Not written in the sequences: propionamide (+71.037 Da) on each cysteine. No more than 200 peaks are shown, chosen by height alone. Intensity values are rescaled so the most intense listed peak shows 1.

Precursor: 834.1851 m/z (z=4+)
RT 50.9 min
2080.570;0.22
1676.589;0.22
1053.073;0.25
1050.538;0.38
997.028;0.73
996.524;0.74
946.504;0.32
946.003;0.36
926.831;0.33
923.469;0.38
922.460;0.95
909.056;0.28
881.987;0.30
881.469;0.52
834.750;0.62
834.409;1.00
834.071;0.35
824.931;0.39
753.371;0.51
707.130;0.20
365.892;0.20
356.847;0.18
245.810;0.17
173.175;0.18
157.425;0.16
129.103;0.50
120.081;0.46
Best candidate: CTALHGVPTMFITELEVLEKQPFDTSSLR (probable)
Formula: C148H237N37O46S2; Calculated mass: 3332.6785 Da; Precursor error: +9.8 ppm; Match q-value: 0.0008; Neutral mass: 3332.711 Da
Interpreted peaks:
| m/z | ion |
|---|---|
| 120.08 | immonium F |
| 753.37 | b7 |
| 824.93 | y14++ |
| 881.47 | y15++ |
| 922.46 | y8 |
| 923.47 | y8 iso1 |
| 946.00 | y16++ |
| 946.50 | y16++ iso1 |
| 996.52 | y17++ |
| 997.03 | y17++ iso1 |
| 1050.54 | y9 |
| 1053.07 | y18++ |

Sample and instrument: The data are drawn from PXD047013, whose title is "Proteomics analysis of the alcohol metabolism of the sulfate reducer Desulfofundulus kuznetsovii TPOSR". Species sampled: Desulfofundulus sp. TPOSR. The study asks which enzymes a newly isolated thermophilic sulfate reducer uses to oxidise methanol, since its methyl transferase operon is incomplete. Cells were grown with sulfate and methanol, ethanol or lactate as electron donor, in medium with or without cobalt and vitamin B12, and whole-cell proteomes were compared by label-free quantification. The sample: strain: TPOSR (DSM 110707); genome: GCF_011393055.1; material: cells; treatment: lactate (20 mM) as electron donor; time: mid-exponential phase. Cleavage enzyme: trypsin. Instrument = Orbitrap Exploris 480; fragmentation = HCD.